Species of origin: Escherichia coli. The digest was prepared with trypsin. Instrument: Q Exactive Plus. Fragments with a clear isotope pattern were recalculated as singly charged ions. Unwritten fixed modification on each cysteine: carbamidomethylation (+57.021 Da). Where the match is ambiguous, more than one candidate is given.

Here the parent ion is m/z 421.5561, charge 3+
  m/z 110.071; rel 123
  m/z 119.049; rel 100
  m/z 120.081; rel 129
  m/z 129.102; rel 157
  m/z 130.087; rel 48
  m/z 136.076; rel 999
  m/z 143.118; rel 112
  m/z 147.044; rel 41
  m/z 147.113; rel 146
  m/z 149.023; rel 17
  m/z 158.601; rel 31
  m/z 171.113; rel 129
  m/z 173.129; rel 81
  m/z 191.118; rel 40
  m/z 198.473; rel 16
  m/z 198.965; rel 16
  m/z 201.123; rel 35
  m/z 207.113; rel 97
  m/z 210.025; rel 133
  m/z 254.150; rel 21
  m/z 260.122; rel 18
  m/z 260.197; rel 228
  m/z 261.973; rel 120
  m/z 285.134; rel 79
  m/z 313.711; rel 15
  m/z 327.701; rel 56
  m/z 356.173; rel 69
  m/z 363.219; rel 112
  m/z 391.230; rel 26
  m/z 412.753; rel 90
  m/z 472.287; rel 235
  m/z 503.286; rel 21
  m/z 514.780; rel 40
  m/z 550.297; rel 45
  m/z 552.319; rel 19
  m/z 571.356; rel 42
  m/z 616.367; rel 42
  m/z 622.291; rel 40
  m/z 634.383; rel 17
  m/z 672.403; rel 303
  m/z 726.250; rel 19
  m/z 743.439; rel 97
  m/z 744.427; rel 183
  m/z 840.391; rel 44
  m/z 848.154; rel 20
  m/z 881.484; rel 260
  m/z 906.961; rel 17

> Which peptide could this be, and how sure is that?
YAFHGALQDLK
Conf.: 99%

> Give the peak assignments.
H immonium (110.071); F immonium (120.081); y1-H2O (129.102); y1-NH3 (130.087); Y immonium (136.076); y1 (147.113); a2 (207.113); b4++ (260.122); y2 (260.197); int FH (285.134); int AFH (356.173); y4 (503.286); y9++ (514.780); y10++ (550.297); y5 (616.367); y7 (744.427); y8 (881.484)

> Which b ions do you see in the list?
b4.

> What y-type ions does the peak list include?
y1, y2, y4, y5, y7, y8, y9 and y10.